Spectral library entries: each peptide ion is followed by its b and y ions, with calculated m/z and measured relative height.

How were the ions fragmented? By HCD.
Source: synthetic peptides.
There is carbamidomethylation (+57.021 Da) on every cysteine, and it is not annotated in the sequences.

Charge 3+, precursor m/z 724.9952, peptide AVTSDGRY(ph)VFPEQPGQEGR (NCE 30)
pk 171.113 14 [b2] | pk 175.119 4 [y1] | pk 232.140 5 [y2] | pk 272.160 5 [b3] | pk 322.162 19 [y6²⁺] | pk 499.239 28 [y9²⁺] | pk 546.263 14 [y5] | pk 643.316 100 [y6] | pk 771.374 20 [y7] | pk 850.383 12 [y14²⁺]
pk 900.417 14 [y8] | pk 930.372 15 [b8] | pk 951.413 7 [y16²⁺] | pk 997.470 61 [y9] | pk 1001.936 41 [y17²⁺] | pk 1029.440 29 [b9] | pk 1144.538 7 [y10] | pk 1176.509 64 [b10] | pk 1402.604 6 [b12]

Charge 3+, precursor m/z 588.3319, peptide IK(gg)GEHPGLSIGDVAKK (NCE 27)
pk 275.208 8 [y2] | pk 340.180 7 [b5²⁺] | pk 346.245 4 [y3] | pk 356.229 8 [b2] | pk 417.217 15 [b7²⁺] | pk 445.313 17 [y4] | pk 473.759 21 [b8²⁺] | pk 517.275 13 [b9²⁺] | pk 542.293 3 [b4] | pk 542.822 100 [y11²⁺]
pk 560.340 4 [y5] | pk 573.817 7 [b10²⁺] | pk 611.351 4 [y12²⁺] | pk 617.362 23 [y6] | pk 659.841 24 [b12²⁺] | pk 679.352 71 [b5] | pk 704.383 77 [y14²⁺] | pk 709.375 13 [b13²⁺] | pk 730.446 9 [y7] | pk 744.894 19 [b14²⁺]
pk 808.941 5 [b15²⁺] | pk 817.478 29 [y8] | pk 825.452 47 [y15²⁺] | pk 833.426 3 [b7] | pk 930.562 12 [y9] | pk 946.510 3 [b8] | pk 987.583 11 [y10] | pk 1084.636 14 [y11]

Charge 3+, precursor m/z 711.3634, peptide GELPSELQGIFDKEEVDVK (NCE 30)
pk 147.113 9 [y1] | pk 187.071 35 [b2] | pk 246.181 27 [y2] | pk 300.155 11 [b3] | pk 361.208 4 [y3] | pk 423.732 1 [y7²⁺] | pk 460.277 3 [y4] | pk 554.780 3 [y9²⁺] | pk 589.319 4 [y5] | pk 613.283 1 [b6]
pk 639.832 3 [y11²⁺] | pk 703.862 5 [y12²⁺] | pk 718.362 4 [y6] | pk 726.367 3 [b7] | pk 760.404 9 [y13²⁺] | pk 824.925 9 [y14²⁺] | pk 846.457 4 [y7] | pk 868.441 28 [y15²⁺] | pk 916.967 100 [y16²⁺] | pk 961.484 4 [y8]
pk 973.509 10 [y17²⁺] | pk 1108.552 9 [y9] | pk 1278.658 10 [y11] | pk 1406.716 2 [y12]

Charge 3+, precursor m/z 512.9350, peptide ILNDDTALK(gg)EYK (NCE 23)
pk 147.113 5 [y1] | pk 227.175 24 [b2] | pk 310.176 12 [y2] | pk 341.182 2 [y4²⁺] | pk 341.218 1 [b3] | pk 397.724 9 [y5²⁺] | pk 433.243 4 [y6²⁺] | pk 439.219 9 [y3] | pk 456.245 2 [b4] | pk 483.766 5 [y7²⁺]
pk 541.280 3 [y8²⁺] | pk 571.272 4 [b5] | pk 598.793 10 [y9²⁺] | pk 614.314 2 [b10²⁺] | pk 655.815 100 [y10²⁺] | pk 672.320 5 [b6] | pk 681.357 24 [y4] | pk 712.357 55 [y11²⁺] | pk 743.357 8 [b7] | pk 794.441 14 [y5]
pk 856.441 2 [b8] | pk 865.478 6 [y6] | pk 966.525 3 [y7] | pk 1081.552 3 [y8] | pk 1196.579 2 [y9]

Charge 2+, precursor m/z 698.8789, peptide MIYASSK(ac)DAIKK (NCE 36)
pk 147.113 16 [y1] | pk 245.132 100 [b2] | pk 275.208 39 [y2] | pk 388.292 13 [y3] | pk 408.195 28 [b3] | pk 416.250 3 [y7²⁺] | pk 459.329 31 [y4] | pk 459.766 16 [y8²⁺] | pk 479.232 4 [b4] | pk 495.285 10 [y9²⁺]
pk 566.264 8 [b5] | pk 574.356 20 [y5] | pk 576.817 13 [y10²⁺] | pk 633.359 1 [y11²⁺] | pk 744.461 15 [y6] | pk 831.493 31 [y7] | pk 918.525 87 [y8] | pk 989.563 73 [y9] | pk 1152.626 94 [y10] | pk 1265.710 6 [y11]